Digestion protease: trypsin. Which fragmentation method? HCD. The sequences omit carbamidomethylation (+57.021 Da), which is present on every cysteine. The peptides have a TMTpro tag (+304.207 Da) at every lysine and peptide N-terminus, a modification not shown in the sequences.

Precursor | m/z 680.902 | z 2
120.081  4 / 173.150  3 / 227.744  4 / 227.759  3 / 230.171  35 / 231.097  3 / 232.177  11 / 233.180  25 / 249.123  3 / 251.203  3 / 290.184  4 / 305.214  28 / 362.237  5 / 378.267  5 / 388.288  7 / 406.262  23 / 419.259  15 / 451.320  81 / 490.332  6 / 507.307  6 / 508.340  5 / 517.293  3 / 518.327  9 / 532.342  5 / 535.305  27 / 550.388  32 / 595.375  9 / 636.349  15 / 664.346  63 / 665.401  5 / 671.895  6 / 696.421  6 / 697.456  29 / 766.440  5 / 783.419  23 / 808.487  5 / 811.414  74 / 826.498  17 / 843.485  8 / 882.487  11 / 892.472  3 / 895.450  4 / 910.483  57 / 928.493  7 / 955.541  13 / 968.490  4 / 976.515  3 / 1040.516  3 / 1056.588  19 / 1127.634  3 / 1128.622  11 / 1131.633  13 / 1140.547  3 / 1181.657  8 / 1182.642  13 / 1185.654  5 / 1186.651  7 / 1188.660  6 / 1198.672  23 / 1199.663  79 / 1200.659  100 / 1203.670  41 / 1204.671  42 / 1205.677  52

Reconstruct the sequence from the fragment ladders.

With a charge of 2+, the precursor at m/z 680.902 amounts to 1359.789 Da as a neutral molecule.

Stepping through the y ions from the C-terminus, beginning from water plus a proton (19.018):
y1 451.320: +432.302 = K(+304.21)
y2 508.340: +57.020 = G
y3 595.375: +87.035 = S
y4 696.421: +101.046 = T
y5 843.485: +147.064 = F
The last y ion falls 517.31 short of MH+, which corresponds to maybe G + R, or N + V, after taking off the terminal +304.21; order not shown

For the b series, read from the N-terminus and start from a proton (1.007):
b1 419.259: +418.252 = N with the terminal +304.21
b2 518.327: +99.068 = V
b3 665.401: +147.074 = F
b4 766.440: +101.039 = T
b6 910.483: +144.043 = maybe G + S; order not shown
Remainder from the last b ion to MH+ minus water: 432.30 = K(+304.21)

The match is the peptide NVFTSGK. Its calculated mass is 1359.801 Da.

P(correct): 0.90
Fragment assignments:
imm. F: 120.081
intact tag: 305.214
b1: 419.259
y1: 451.320
a2: 490.332
y2: 508.340
b2: 518.327
y3: 595.375
b3: 665.401
p-H2O²⁺: 671.895
y4: 696.421
b4: 766.440
y5: 843.485
b6-H2O: 892.472
b6: 910.483